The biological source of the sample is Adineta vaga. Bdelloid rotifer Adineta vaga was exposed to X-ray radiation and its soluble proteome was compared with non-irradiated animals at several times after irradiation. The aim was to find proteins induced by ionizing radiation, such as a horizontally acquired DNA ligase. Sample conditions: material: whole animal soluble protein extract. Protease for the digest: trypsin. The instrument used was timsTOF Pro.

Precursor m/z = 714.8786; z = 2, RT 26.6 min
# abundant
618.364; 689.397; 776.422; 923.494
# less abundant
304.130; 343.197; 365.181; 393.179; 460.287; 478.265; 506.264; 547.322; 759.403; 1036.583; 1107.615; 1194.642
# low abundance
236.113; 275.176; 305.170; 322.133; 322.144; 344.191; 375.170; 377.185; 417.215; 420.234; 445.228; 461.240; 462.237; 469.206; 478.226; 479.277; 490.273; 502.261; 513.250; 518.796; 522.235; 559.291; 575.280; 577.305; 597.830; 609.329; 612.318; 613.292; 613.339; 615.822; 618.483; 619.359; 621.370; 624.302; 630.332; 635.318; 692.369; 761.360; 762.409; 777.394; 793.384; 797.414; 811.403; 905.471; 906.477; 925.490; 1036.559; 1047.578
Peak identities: y2 (275.18); y3 (460.29); y4 (547.32); y5 (618.36); y6 (689.40); y7 (776.42); y8 (923.49); y9 (1036.58); y9(2+) (518.80); y10 (1107.62); y11 (1194.64); y11(2+) (597.83); b3 (322.14); b4 (393.18); b5 (506.26); b8 (811.40); y7-17 (759.40); y8-18 (905.47); y8-17 (906.48); b3-18 (304.13); b4-18 (375.17); b6-18 (635.32); b8-18 (793.38); a4 (365.18); a5 (478.27); int. ASAL (343.20); int. FSAA (377.19)
Shortlist:
  YASALFSAASK[Carbamidomethyl]QK: 0.85
Modified residues: carbamidomethylation on K11
Monoisotopic mass: 1427.7409 Da
Mass error: +1.2 ppm
Bonds covered: 10 of 12
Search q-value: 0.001
Neutral mass: 1427.743 Da
Order not shown by the fragments: Y1-A2, Q12-K13